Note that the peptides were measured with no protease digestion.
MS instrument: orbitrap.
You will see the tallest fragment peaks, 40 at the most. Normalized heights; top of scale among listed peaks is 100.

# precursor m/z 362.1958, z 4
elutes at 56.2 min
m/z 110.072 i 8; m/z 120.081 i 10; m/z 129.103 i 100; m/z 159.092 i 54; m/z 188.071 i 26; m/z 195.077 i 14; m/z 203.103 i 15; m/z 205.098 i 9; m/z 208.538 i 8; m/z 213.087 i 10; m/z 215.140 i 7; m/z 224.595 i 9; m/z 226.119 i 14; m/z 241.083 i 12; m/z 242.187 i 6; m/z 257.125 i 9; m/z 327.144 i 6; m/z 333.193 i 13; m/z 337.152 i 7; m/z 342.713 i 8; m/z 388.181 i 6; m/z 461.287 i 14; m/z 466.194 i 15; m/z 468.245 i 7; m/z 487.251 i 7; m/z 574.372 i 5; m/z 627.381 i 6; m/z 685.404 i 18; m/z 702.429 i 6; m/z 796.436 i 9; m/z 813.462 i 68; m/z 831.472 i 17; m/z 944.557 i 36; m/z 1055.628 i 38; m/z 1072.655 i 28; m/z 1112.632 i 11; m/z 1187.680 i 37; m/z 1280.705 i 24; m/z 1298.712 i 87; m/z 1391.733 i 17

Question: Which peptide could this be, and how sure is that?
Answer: EEDKLEQIKKW, very strong, 99%

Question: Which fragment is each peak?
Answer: 159.092 is W immonium, 205.098 is y1, 241.083 is b2-H2O, 242.187 is internal KL, 333.193 is y2, 461.287 is y3, 574.372 is y4, 685.404 is y5-NH3, 702.429 is y5, 813.462 is y6-H2O, 831.472 is y6, 944.557 is y7, 1055.628 is y8-NH3, 1072.655 is y8, 1187.680 is y9, 1298.712 is y10-H2O